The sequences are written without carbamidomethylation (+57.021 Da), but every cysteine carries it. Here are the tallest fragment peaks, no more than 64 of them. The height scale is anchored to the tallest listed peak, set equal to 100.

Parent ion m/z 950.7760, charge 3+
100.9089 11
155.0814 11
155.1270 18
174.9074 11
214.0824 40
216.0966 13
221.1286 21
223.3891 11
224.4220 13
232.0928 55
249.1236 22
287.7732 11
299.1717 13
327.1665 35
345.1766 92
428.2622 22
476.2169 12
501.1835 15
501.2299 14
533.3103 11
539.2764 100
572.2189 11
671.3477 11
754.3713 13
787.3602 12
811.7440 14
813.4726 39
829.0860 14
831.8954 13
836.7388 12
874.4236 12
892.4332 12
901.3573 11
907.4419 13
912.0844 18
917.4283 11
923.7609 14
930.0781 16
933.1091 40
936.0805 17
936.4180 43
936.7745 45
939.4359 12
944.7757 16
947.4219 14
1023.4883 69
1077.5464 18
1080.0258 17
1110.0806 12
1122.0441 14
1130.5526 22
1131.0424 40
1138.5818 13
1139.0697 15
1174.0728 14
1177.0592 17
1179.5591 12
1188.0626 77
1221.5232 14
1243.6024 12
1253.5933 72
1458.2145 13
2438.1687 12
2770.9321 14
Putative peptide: [+43.0058]-STLMDTLFNTKFESDPATHNEPGVR
Confidence: 0.90
Close rivals: none
Formula: C122H188N34O43S | Calculated monoisotopic mass: 2849.3290 Da | Precursor mass error: -8.0 ppm | Explained intensity: 51% | Bonds covered: 10 of 24 | Protein match: Septin-11 (SEPTIN11, Q9NVA2) | Location: 55-79 | Residues the ladder does not order: F8-D15, P16-H19, N20-E21, P22-R25
Peak labels:
100.9089 11 unknown
155.0814 11 int PG
155.1270 18 unknown
174.9074 11 unknown
214.0824 40 b2-18
216.0966 13 int NT
221.1286 21 unknown
223.3891 11 unknown
224.4220 13 unknown
232.0928 55 b2
249.1236 22 unknown
287.7732 11 unknown
299.1717 13 unknown
327.1665 35 b3-18
345.1766 92 b3
428.2622 22 y4
476.2169 12 b4
501.1835 15 unknown
501.2299 14 unknown
533.3103 11 unknown
539.2764 100 y10^2+
572.2189 11 unknown
671.3477 11 y6
754.3713 13 unknown
787.3602 12 b7-18
811.7440 14 unknown
813.4726 39 unknown
829.0860 14 unknown
831.8954 13 unknown
836.7388 12 unknown
874.4236 12 unknown
892.4332 12 y8-17
901.3573 11 unknown
907.4419 13 y24^3+
912.0844 18 unknown
917.4283 11 unknown
923.7609 14 unknown
930.0781 16 unknown
933.1091 40 unknown
936.0805 17 unknown
936.4180 43 unknown
936.7745 45 unknown
939.4359 12 unknown
944.7757 16 precursor-18^3+
947.4219 14 unknown
1023.4883 69 y18^2+
1077.5464 18 y10
1080.0258 17 y19^2+
1110.0806 12 unknown
1122.0441 14 y20-17^2+
1130.5526 22 y20^2+
1131.0424 40 unknown
1138.5818 13 unknown
1139.0697 15 unknown
1174.0728 14 unknown
1177.0592 17 unknown
1179.5591 12 y21-17^2+
1188.0626 77 y21^2+
1221.5232 14 unknown
1243.6024 12 unknown
1253.5933 72 y22^2+
1458.2145 13 unknown
2438.1687 12 unknown
2770.9321 14 unknown

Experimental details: The sample was sourced from Homo sapiens. Sample details: material: cells; strain: 143B.TK- and its rho0 derivative (mixed); method: SILAC labelling, Q Exactive; silac mix: rho0 cells versus parental 143B.TK- cells. Digestion: trypsin. Ion dissociation was performed by HCD.